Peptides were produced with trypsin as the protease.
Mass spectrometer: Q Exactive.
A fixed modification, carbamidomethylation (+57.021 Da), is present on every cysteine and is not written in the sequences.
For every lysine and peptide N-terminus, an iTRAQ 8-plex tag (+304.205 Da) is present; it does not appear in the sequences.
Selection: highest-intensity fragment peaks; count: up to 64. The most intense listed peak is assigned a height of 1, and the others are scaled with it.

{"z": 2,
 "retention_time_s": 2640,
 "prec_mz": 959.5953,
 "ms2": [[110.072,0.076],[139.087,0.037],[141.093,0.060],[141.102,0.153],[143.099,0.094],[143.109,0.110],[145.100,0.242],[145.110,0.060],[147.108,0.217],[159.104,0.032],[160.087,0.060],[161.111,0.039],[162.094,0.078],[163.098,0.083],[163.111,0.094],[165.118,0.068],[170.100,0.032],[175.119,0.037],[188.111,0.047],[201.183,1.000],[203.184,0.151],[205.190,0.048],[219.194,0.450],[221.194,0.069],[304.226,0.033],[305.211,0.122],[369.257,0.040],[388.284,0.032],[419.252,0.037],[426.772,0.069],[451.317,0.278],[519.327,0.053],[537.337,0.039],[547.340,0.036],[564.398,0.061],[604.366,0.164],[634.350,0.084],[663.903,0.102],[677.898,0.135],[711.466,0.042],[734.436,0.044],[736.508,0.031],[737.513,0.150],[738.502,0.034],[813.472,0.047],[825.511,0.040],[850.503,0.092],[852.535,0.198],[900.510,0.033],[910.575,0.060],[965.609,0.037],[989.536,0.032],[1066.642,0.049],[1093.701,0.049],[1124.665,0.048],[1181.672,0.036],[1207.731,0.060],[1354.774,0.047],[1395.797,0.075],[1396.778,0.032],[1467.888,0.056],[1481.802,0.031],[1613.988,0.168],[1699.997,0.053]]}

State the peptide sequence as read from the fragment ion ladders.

Converting the precursor at m/z 959.5953 (2+) to neutral mass gives 1917.176 Da.

y ladder (C-terminus first), start = water + proton (19.018):
y1 451.317: +432.299 = K(+304.21)
y2 564.398: +113.081 = L/I
y3 711.466: +147.068 = F
y4 825.511: +114.045 = N
y6 1066.642: +241.131 = possibly L/I + Q
y7 1181.672: +115.030 = D
Gap from the last y ion to MH+: 736.51 = K(+304.21) with the terminal +304.21

b series read N-terminus first; origin at a proton (1.007):
b1 737.513: +736.506 = K(+304.21) with the terminal +304.21
b2 852.535: +115.022 = D
b3 965.609: +113.074 = L/I
b ion 1354.774: +389.165 = a gap of unknown composition
Final b -> MH+ less water: 545.40 = possibly K(+304.21) + L/I

b 965.609 plus y 825.511 differs from the neutral mass plus two protons by 128.07 = Q

It matches KDLQNFLK, which is 1917.182 Da by calculation. The ladders do not distinguish L from I.

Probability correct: 0.99
Marked peaks: 451.317 [y1], 852.535 [b2], 604.366 [b5++], 737.513 [b1], 677.898 [b6++], 305.211 [cleaved tag], 564.398 [y2], 1207.731 [b5], 1467.888 [b7], 1093.701 [b4], 1066.642 [y6], 1354.774 [b6], 734.436 [b7++], 711.466 [y3], 825.511 [y4], 965.609 [b3], 1181.672 [y7], 547.340 [b4++]